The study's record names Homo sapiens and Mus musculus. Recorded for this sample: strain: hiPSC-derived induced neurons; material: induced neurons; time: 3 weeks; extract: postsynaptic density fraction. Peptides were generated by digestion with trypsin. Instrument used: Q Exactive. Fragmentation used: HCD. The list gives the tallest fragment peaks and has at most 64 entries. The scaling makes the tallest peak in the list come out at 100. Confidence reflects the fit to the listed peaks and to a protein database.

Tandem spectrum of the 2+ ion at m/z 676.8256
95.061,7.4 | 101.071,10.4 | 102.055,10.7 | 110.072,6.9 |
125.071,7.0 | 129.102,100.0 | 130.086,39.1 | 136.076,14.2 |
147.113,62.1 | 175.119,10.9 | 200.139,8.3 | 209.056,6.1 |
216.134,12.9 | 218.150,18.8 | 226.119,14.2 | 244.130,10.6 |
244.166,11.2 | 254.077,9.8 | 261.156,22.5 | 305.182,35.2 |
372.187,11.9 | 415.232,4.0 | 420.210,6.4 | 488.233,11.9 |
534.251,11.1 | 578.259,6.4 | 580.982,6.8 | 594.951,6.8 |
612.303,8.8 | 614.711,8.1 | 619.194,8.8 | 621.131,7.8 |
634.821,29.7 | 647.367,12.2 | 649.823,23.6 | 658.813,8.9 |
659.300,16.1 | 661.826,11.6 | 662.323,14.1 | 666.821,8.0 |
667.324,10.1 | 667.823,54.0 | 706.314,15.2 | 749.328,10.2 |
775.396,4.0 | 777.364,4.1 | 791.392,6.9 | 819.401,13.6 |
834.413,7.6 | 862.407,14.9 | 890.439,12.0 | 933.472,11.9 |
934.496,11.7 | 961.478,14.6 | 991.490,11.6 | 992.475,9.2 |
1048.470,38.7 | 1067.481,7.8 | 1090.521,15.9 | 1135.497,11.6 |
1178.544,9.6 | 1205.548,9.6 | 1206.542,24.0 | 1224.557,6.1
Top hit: [Acetyl]-SREYQLNDSAK
Certainty: 0.75
Runners-up: anything else (prob. 0.25)
Annotation:
147.113,y1
218.150,y2
305.182,y3
420.210,y4
534.251,y5
775.396,y7
612.303,y10^2+
578.259,b4
706.314,b5
819.401,b6
1048.470,b8
1135.497,b9
1206.542,b10
129.102,y1-H2O
130.086,y1-NH3
200.139,y2-H2O
102.055,a1
1178.544,a10
667.823,parent-H2O^2+
101.071,imm. Q
136.076,imm. Y